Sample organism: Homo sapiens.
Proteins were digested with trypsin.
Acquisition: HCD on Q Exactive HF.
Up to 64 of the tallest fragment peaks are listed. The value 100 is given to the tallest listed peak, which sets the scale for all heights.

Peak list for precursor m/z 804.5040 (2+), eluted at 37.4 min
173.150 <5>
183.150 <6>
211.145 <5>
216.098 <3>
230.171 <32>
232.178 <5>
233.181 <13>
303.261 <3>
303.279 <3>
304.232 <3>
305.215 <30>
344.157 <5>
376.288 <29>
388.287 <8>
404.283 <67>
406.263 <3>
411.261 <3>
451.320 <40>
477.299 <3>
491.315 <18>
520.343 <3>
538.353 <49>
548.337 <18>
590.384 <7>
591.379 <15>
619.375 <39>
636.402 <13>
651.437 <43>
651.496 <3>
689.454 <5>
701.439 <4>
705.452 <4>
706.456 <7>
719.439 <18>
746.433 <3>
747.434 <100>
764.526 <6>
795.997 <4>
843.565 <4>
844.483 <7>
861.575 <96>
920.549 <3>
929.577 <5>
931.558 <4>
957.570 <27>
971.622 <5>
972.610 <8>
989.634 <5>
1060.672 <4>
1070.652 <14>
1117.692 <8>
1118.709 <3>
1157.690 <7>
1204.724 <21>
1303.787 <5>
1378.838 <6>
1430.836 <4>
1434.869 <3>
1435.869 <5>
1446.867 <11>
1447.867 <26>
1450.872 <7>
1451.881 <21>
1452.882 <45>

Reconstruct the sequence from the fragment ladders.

The precursor m/z of 804.5040 at charge 2+ translates to a neutral mass of 1606.993 Da.

y series, read from the C-terminus, starting from water plus a proton (19.018):
y1 451.320: +432.302 = K(+304.21)
y2 538.353: +87.033 = S
y3 651.437: +113.084 = L/I
y4 764.526: +113.089 = L/I
y5 861.575: +97.049 = P
y6 989.634: +128.059 = Q
y7 1060.672: +71.038 = A
y8 1117.692: +57.020 = G
y9 1204.724: +87.032 = S
From the last y ion up to MH+: 403.28 = V with the terminal +304.21

b series (read from the N-terminus; start 1.007, a proton):
b1 404.283: +403.276 = V with the terminal +304.21
b2 491.315: +87.032 = S
b3 548.337: +57.022 = G
b4 619.375: +71.038 = A
b5 747.434: +128.059 = Q
b6 844.483: +97.049 = P
b7 957.570: +113.087 = L/I
b8 1070.652: +113.082 = L/I
b9 1157.690: +87.038 = S
The gap from the last b ion to the whole peptide (MH+, less water) is 432.30, which corresponds to K(+304.21)

Peptide: [TMTpro]-VSGAQPILSK[TMTpro] | calculated mass: 1606.990 Da. Telling L from I takes more than these masses.

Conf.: very strong
Peak identities: {"747.43": "b5", "861.58": "y5", "404.28": "b1", "538.35": "y2", "651.44": "y3", "451.32": "y1", "619.38": "b4", "305.22": "cleaved tag", "376.29": "a1", "957.57": "b7", "1204.72": "y9", "548.34": "b3", "491.32": "b2", "719.44": "a5", "591.38": "a4", "1070.65": "b8", "1117.69": "y8", "972.61": "y6-NH3", "844.48": "b6", "1157.69": "b9", "183.15": "int PI-CO", "764.53": "y4", "989.63": "y6", "929.58": "a7", "344.16": "int SGAQ", "971.62": "y6-H2O", "211.15": "int PI", "843.57": "y5-H2O", "796.00": "precursor-NH3^2+", "1060.67": "y7", "216.10": "int SGA", "520.34": "a3", "411.26": "int PILS"}